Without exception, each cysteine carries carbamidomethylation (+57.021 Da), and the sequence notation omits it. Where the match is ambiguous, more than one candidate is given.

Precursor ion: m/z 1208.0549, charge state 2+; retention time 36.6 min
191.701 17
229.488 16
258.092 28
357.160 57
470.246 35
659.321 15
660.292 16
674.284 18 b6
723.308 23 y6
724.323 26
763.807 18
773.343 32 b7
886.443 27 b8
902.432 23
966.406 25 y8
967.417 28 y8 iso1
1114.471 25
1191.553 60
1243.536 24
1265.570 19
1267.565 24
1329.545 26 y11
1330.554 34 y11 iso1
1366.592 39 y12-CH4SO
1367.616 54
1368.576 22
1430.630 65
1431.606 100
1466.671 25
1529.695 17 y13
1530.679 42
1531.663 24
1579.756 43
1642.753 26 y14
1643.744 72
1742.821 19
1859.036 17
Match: ITDSPCVLVTSEFGWSANM(ox)ER
Estimated confidence: 0.90
Other candidates: none
PTMs: oxidation on M19
Elemental formula: C103H159N27O36S2
Explained intensity: 25%
Precursor neutral mass: 2414.095 Da

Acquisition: Conditions of this sample: organism: Plasmodium falciparum; strain: NF54; extract: streptavidin pull-down of biotinylated proteins; method: nanoLC-MS/MS Orbitrap Exploris 480 DDA positive mode. The protein sample was treated with trypsin for digestion. Fragmentation by HCD.